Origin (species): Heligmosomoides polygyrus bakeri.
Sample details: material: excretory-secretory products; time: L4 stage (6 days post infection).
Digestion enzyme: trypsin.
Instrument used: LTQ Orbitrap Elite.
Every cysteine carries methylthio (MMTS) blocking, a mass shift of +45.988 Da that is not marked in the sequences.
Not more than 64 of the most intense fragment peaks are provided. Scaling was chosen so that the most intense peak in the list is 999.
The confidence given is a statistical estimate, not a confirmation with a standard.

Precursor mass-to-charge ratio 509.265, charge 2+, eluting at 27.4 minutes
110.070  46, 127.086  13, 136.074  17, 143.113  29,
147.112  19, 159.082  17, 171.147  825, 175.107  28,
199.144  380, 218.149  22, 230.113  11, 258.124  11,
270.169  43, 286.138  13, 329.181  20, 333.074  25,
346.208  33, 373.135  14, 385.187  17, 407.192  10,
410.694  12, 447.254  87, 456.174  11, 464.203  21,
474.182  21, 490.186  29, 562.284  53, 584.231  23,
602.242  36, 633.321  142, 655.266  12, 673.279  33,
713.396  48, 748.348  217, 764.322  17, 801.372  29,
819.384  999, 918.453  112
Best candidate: VVADADTQAK
P(correct): 0.99
Formula: C42H72N12O17
Calculated mass: 1016.5138 Da
Share of listed intensity explained: 85%
Bond coverage: 9 of 9
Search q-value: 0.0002
Protein match: Gal_mutarotas_2 domain-containing protein (HPBE_LOCUS12778, A0A3P7Z0W7)
Measured neutral mass: 1016.515 Da
Residues the ladder does not order: none
Peak identities:
110.070  46 (none), 127.086  13 (none), 136.074  17 (none), 143.113  29 (none),
147.112  19 (y1), 159.082  17 (none), 171.147  825 (a2), 175.107  28 (none),
199.144  380 (b2), 218.149  22 (y2), 230.113  11 (int(TQ)), 258.124  11 (none),
270.169  43 (none), 286.138  13 (int(VAD)), 329.181  20 (y3-NH3), 333.074  25 (none),
346.208  33 (y3), 373.135  14 (int(ADAD)), 385.187  17 (none), 407.192  10 (none),
410.694  12 (none), 447.254  87 (y4), 456.174  11 (none), 464.203  21 (none),
474.182  21 (none), 490.186  29 (none), 562.284  53 (y5), 584.231  23 (none),
602.242  36 (none), 633.321  142 (y6), 655.266  12 (none), 673.279  33 (none),
713.396  48 (none), 748.348  217 (y7), 764.322  17 (none), 801.372  29 (y8-H2O),
819.384  999 (y8), 918.453  112 (y9)